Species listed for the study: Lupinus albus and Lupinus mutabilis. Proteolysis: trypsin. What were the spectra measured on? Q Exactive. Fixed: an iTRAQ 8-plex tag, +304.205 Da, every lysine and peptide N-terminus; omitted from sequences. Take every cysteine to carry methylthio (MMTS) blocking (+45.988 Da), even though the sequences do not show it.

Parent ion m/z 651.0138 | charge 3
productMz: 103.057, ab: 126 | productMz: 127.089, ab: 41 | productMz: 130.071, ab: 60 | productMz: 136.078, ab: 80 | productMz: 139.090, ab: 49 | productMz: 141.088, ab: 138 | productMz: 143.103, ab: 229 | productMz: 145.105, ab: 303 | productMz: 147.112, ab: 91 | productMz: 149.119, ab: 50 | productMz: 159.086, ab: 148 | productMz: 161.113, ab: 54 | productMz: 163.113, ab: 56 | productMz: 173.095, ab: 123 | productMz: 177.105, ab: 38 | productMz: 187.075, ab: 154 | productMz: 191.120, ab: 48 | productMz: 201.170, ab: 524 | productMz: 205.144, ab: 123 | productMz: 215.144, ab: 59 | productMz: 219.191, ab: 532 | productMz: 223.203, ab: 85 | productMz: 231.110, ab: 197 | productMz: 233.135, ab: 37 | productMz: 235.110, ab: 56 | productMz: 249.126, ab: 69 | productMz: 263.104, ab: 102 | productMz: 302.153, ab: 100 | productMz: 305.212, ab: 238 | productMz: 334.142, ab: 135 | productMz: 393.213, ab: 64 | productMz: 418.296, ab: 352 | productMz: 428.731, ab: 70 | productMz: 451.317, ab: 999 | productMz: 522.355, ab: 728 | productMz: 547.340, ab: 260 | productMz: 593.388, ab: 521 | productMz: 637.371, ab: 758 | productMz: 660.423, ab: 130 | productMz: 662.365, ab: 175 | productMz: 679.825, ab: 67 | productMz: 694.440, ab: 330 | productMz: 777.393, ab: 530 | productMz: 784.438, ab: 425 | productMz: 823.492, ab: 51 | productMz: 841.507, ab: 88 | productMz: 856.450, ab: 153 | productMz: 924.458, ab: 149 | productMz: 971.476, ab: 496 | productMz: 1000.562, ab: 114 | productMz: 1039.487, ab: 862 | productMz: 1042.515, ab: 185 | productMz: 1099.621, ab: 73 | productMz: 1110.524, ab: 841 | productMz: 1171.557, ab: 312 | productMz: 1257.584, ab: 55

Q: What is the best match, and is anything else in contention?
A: LEDDFDAFTAAK, probability 99%

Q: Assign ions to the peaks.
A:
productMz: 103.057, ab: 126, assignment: ? | productMz: 127.089, ab: 41, assignment: ? | productMz: 130.071, ab: 60, assignment: ? | productMz: 136.078, ab: 80, assignment: ? | productMz: 139.090, ab: 49, assignment: ? | productMz: 141.088, ab: 138, assignment: ? | productMz: 143.103, ab: 229, assignment: ? | productMz: 145.105, ab: 303, assignment: ? | productMz: 147.112, ab: 91, assignment: ? | productMz: 149.119, ab: 50, assignment: ? | productMz: 159.086, ab: 148, assignment: ? | productMz: 161.113, ab: 54, assignment: ? | productMz: 163.113, ab: 56, assignment: ? | productMz: 173.095, ab: 123, assignment: ? | productMz: 177.105, ab: 38, assignment: ? | productMz: 187.075, ab: 154, assignment: ? | productMz: 191.120, ab: 48, assignment: ? | productMz: 201.170, ab: 524, assignment: ? | productMz: 205.144, ab: 123, assignment: ? | productMz: 215.144, ab: 59, assignment: ? | productMz: 219.191, ab: 532, assignment: ? | productMz: 223.203, ab: 85, assignment: ? | productMz: 231.110, ab: 197, assignment: ? | productMz: 233.135, ab: 37, assignment: ? | productMz: 235.110, ab: 56, assignment: ? | productMz: 249.126, ab: 69, assignment: ? | productMz: 263.104, ab: 102, assignment: int. DF | productMz: 302.153, ab: 100, assignment: ? | productMz: 305.212, ab: 238, assignment: whole tag | productMz: 334.142, ab: 135, assignment: int. FDA | productMz: 393.213, ab: 64, assignment: ? | productMz: 418.296, ab: 352, assignment: b1 | productMz: 428.731, ab: 70, assignment: ? | productMz: 451.317, ab: 999, assignment: y1 | productMz: 522.355, ab: 728, assignment: y2 | productMz: 547.340, ab: 260, assignment: b2 | productMz: 593.388, ab: 521, assignment: y3 | productMz: 637.371, ab: 758, assignment: ? | productMz: 660.423, ab: 130, assignment: ? | productMz: 662.365, ab: 175, assignment: b3 | productMz: 679.825, ab: 67, assignment: ? | productMz: 694.440, ab: 330, assignment: y4 | productMz: 777.393, ab: 530, assignment: b4 | productMz: 784.438, ab: 425, assignment: ? | productMz: 823.492, ab: 51, assignment: y5-H2O | productMz: 841.507, ab: 88, assignment: y5 | productMz: 856.450, ab: 153, assignment: ? | productMz: 924.458, ab: 149, assignment: b5 | productMz: 971.476, ab: 496, assignment: ? | productMz: 1000.562, ab: 114, assignment: ? | productMz: 1039.487, ab: 862, assignment: b6 | productMz: 1042.515, ab: 185, assignment: ? | productMz: 1099.621, ab: 73, assignment: ? | productMz: 1110.524, ab: 841, assignment: b7 | productMz: 1171.557, ab: 312, assignment: ? | productMz: 1257.584, ab: 55, assignment: b8

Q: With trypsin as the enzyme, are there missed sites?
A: Zero.

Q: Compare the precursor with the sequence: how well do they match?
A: Calculated m/z 651.0138 implies an error of 0.0 ppm.